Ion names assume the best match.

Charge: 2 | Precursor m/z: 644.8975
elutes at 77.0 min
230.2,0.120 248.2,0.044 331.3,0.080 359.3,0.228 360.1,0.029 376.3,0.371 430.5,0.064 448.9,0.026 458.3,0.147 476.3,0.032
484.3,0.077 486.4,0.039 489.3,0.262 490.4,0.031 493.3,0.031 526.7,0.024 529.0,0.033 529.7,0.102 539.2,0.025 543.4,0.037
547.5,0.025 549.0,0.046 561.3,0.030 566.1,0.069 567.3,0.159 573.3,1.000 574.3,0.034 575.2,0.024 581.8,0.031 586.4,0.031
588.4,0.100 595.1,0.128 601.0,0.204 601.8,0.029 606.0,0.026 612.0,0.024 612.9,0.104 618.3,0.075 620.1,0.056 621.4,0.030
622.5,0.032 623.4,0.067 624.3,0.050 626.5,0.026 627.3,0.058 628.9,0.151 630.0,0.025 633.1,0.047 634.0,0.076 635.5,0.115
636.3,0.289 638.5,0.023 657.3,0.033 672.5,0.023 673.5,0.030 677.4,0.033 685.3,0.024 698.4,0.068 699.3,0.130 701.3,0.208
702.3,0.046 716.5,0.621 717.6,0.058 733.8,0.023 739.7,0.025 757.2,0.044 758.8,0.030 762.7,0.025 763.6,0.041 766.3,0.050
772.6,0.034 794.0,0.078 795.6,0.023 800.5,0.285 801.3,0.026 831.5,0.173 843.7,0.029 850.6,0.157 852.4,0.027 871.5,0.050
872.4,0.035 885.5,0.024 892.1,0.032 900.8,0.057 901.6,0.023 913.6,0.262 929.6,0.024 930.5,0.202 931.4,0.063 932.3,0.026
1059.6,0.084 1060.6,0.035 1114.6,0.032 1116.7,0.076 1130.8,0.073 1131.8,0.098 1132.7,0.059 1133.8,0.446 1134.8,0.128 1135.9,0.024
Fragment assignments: y1 +K[+229.1629] (376.3), y2 +L (489.3), y3 +V (588.4), y4 +Q (716.5), y5 +D (831.5), y6 +V (930.5), b2 +[+229.1629]-EV (458.3), b3 +D (573.3), b4 +Q (701.3), b5 +V (800.5), a1 (331.3), b1 or y1-NH3 (359.3), b6 or y6-NH3 (913.6), y2 M+1 (490.4), b3 M+1 (574.3), b4 M+1 (702.3), y4 M+1 (717.6), b5 M+1 (801.3), y6 M+1 (931.4)
Hits:
  [+229.1629]-EVDQVLK[+229.1629] (80%)
  [+229.1629]-EVDQVIK[+229.1629] (15%)
Neutral mass: 1287.780 Da

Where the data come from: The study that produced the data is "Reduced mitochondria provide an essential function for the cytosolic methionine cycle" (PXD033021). Source species: Paratrimastix pyriformis. Protein digestion was performed with trypsin. Spectra were acquired by CID fragmentation; the instrument was Orbitrap Fusion. Fragment m/z values are accurate only to about 0.5.